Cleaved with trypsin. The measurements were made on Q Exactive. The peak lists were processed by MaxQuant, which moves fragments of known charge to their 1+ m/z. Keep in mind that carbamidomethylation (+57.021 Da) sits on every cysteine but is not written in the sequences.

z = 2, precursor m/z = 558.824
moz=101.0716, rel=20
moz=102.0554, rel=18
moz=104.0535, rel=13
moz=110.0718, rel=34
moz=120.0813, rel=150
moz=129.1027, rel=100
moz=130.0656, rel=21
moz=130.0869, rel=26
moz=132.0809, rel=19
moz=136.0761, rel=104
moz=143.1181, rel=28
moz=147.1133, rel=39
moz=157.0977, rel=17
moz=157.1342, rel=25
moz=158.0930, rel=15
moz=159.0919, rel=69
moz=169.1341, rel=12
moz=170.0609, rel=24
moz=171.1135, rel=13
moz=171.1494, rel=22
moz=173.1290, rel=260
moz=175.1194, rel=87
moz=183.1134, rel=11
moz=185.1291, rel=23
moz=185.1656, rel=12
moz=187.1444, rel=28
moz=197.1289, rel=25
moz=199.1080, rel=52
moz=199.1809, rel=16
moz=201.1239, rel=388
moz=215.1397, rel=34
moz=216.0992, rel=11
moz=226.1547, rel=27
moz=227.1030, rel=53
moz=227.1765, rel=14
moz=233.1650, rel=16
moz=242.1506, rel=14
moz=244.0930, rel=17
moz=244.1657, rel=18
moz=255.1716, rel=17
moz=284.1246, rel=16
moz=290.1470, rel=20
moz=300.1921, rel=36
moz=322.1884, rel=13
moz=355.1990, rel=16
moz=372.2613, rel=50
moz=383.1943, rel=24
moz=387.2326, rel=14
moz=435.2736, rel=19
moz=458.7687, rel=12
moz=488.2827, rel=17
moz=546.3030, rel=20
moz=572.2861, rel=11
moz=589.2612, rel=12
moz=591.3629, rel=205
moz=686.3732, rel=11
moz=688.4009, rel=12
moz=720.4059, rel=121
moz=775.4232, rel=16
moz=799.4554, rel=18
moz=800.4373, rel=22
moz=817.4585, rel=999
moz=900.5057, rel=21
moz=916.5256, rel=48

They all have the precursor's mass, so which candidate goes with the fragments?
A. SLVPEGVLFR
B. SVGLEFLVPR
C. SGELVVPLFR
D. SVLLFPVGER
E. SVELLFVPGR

Candidate A, SLVPEGVLFR. b and y ion matches: 10 for A, 1 for B, 3 for C, 3 for D and 2 for E.

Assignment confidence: very strong, 99%
Peaks accounted for:
ion	m/z
imm. E	102.0554
imm. F	120.0813
internal GV-28	129.1027
internal GV	157.0977
y1-17	158.0930
internal VP-28	169.1341
a2	173.1290
y1	175.1194
b2-18	183.1134
internal VP	197.1289
internal PE-28	199.1080
b2	201.1239
internal PE	227.1030
internal PEG	284.1246
b3	300.1921
y2	322.1884
internal VPEG	383.1943
y3	435.2736
y8^2	458.7687
y5	591.3629
y6	720.4059
y7-18	799.4554
y7-17	800.4373
y7	817.4585
y8	916.5256